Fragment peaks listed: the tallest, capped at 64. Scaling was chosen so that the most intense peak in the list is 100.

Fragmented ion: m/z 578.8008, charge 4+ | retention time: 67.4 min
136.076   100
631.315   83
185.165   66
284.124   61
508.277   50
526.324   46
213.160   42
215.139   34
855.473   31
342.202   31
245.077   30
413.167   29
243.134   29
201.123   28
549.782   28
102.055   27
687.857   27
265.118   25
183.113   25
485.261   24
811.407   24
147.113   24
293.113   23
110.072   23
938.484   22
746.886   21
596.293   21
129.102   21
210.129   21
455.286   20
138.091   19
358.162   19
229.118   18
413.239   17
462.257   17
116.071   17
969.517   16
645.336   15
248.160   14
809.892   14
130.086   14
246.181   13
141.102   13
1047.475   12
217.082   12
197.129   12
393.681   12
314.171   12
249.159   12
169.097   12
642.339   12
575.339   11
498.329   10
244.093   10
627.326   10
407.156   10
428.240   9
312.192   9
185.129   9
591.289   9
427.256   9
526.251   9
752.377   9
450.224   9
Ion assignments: imm E at 102.055, imm H at 110.072, y2-NH3++ at 116.071, y1-H2O at 129.102, y1-NH3 at 130.086, imm Y at 136.076, internal AP-CO at 141.102, y1 at 147.113, internal AP at 169.097, internal LA at 185.129, a2 at 185.165, internal VE-CO at 201.123, b2 at 213.160, internal EL-CO at 215.139, internal DE-CO at 217.082, internal VE at 229.118, internal EL at 243.134, internal EN at 244.093, internal DE at 245.077, y2 at 248.160, internal YT at 265.118, internal PAD at 284.124, internal YE at 293.113, internal ELA at 314.171, b3 at 342.202, internal DEL at 358.162, internal YEN at 407.156, internal PADE at 413.167, internal VELA at 413.239, y7++ at 428.240, b4 at 455.286, y8++ at 485.261, a5 at 498.329, y4 at 508.277, internal PADEL at 526.251, b5 at 526.324, y9++ at 549.782, y15+++ at 596.293, y5-H2O at 627.326, y10++ at 631.315, y5 at 645.336, y11++ at 687.857, y12++ at 752.377, y13++ at 809.892, y7 at 855.473, b9 at 938.484, y8 at 969.517
Proposed peptides:
* LVELAPADELYENPLHPYTK - high, 99%
Mods: none | Formula: C107H162N24O33 | Theoretical neutral mass: 2311.1736 Da | Explained intensity: 83% | Backbone bonds with an ion: 15 of 19 | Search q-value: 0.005 | Residues the ladder does not order: L1-V2, P6-A7, P14-L15, P17-Y18

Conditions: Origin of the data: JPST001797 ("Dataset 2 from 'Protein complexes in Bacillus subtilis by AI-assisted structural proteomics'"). The sample derives from Bacillus subtilis subsp. subtilis str. 168. The protease here was trypsin. MS instrument: Q Exactive HF.